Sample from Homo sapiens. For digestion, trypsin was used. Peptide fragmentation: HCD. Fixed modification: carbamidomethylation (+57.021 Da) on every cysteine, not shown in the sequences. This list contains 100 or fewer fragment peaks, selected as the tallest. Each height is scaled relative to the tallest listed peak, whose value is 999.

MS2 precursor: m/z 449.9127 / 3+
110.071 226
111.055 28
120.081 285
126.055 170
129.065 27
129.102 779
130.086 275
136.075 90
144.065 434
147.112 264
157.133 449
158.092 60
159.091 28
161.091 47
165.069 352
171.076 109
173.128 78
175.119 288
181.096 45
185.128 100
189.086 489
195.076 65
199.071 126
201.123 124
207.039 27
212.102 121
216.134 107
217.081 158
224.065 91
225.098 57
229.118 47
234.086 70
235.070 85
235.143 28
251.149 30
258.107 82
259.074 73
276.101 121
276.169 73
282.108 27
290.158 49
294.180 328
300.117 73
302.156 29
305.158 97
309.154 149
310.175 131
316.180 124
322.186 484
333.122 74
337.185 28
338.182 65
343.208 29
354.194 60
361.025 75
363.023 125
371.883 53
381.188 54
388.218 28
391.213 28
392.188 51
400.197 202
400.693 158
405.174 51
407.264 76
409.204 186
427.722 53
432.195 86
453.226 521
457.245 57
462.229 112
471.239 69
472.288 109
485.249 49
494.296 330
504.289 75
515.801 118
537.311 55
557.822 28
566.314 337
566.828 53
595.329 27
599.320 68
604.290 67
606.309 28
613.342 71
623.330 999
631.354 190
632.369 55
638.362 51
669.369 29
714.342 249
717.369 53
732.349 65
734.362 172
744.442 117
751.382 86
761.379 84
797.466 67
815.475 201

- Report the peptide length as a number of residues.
  Residue count: 12.

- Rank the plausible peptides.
    DTTSKAIHSIFK, probability 99%

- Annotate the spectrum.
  {"147.112": "y1", "294.180": "y2", "407.264": "y3", "494.296": "y4", "631.354": "y5", "316.180": "y5²⁺", "744.442": "y6", "815.475": "y7", "472.288": "y8²⁺", "515.801": "y9²⁺", "217.081": "b2", "604.290": "b6", "717.369": "b7", "427.722": "b8²⁺", "471.239": "b9²⁺", "129.102": "y1-H2O", "130.086": "y1-NH3", "276.169": "y2-H2O", "613.342": "y5-H2O", "797.466": "y7-H2O", "199.071": "b2-H2O", "300.117": "b3-H2O", "462.229": "b9-H2O²⁺", "189.086": "a2", "322.186": "internal-AIH", "338.182": "internal-IHS", "388.218": "internal-TSKA", "485.249": "internal-HSIF", "110.071": "imm(H)", "120.081": "imm(F)"}

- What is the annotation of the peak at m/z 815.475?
  Ion: y7. m/z: 815.475. Corresponds to the last 7 residues (AIHSIFK), charge 1+.

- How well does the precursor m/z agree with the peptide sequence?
  The theoretical value, m/z 449.9137, yields a relative error of -2.3 ppm.

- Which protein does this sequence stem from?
  CST complex subunit STN1 (STN1, Q9H668), residues 257 to 268.